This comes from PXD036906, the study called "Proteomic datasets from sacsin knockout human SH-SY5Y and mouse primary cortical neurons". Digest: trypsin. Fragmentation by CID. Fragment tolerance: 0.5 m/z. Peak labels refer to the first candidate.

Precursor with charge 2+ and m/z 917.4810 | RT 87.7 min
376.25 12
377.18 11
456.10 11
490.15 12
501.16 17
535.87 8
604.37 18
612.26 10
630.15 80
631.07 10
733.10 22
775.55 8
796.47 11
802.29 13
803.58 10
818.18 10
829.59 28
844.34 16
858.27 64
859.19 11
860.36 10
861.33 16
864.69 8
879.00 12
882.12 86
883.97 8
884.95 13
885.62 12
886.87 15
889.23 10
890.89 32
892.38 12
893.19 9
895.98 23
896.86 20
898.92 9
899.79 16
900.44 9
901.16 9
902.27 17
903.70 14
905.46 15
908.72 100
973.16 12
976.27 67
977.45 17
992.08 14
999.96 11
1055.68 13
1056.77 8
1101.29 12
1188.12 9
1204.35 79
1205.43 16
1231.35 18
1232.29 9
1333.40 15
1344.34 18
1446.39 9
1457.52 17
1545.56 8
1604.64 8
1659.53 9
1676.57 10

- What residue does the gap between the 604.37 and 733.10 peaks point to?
  For a gap of 128.73, the match is glutamate (E), with residue mass 129.04.

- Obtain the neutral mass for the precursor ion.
  The neutral mass is 1832.947 Da, from (m/z − 1.00728) × 2.

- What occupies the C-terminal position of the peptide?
  Residue: arginine (R).

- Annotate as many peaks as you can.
  501.16: y(4)
630.15: y(5)
858.27: y(7)
973.16: y(8)
1101.29: y(9)
1344.34: y(11)
1457.52: y(12)
490.15: b(2)
604.37: b(3)
733.10: b(4)
861.33: b(5)
976.27: b(6)
1204.35: b(8)
1333.40: b(9)
1446.39: b(10)
1545.56: b(11)
1659.53: b(12)
844.34: b(5)-NH3
908.72: prec-H2O++
631.07: y(5) iso1
859.19: y(7) iso1
977.45: b(6) iso1
1205.43: b(8) iso1

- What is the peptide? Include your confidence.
  #1 (tmt)-FLNEQDLDELVNR (confidence 0.99)

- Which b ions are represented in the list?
  b2, b3, b4, b5, b6, b8, b9, b10, b11 and b12.

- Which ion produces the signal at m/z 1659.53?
  m/z 1659.53 is identified as b(12), representing the first 12 residues (FLNEQDLDELVN), charge 1+.

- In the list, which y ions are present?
  y4, y5, y7, y8, y9, y11 and y12.